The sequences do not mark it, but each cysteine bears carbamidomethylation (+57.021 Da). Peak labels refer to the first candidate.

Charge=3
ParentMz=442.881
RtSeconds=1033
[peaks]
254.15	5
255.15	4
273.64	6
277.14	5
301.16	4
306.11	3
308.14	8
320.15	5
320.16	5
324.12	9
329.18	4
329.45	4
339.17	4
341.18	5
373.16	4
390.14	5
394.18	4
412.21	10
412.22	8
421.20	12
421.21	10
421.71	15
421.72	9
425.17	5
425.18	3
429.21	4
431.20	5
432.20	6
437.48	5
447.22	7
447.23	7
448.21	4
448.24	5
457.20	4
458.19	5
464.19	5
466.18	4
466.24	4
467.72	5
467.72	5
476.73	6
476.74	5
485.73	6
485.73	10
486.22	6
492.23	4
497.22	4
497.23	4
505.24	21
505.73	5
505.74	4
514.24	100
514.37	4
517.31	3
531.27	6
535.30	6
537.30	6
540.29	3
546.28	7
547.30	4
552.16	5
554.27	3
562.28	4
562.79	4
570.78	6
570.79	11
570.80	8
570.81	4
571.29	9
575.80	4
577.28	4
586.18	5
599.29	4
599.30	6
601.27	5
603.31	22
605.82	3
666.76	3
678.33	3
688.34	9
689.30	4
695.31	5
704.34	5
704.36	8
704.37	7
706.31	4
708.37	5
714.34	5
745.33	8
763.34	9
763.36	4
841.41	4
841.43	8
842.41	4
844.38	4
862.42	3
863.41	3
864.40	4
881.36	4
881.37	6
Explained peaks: 273.64: y5²⁺, 339.17: b4-H2O, 412.21: y8-H2O²⁺, 421.21: y8²⁺, 429.21: y4-H2O, 447.22: y4, 476.73: y9-H2O²⁺, 485.73: y9²⁺, 486.22: b5, 505.24: y10-H2O²⁺, 505.73: y10-NH3²⁺, 514.24: y10²⁺, 546.28: y5, 570.79: y11²⁺, 599.29: y12²⁺, 603.31: y6, 704.36: y7, 706.31: b7-H2O, 763.34: b8-H2O, 841.41: y8, 842.41: y8 iso1, 862.42: b9-H2O, 863.41: b9-H2O iso1
Best hit: EGIGEHTGVQGDK (99%)
Backbone bonds with an ion: 9 of 12; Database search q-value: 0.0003; Protein match: Dihydromethanophenazine:CoB--CoM heterodisulfide reductase subunit D (NEF87_004857, A0ABY6HYH4); Residues: 31-43; Neutral mass: 1325.621 Da; Order taken from the database: Q10-K13

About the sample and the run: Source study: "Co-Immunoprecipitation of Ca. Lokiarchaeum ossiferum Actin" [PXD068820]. Species sampled: Candidatus Lokiarchaeum ossiferum. Experimental condition: material: formaldehyde-crosslinked cell lysate; treatment: anti-Lokiactin antibody pull-down; extract: immunoprecipitation, on-bead digest. Digestion was done with trypsin. Instrument of acquisition: timsTOF HT.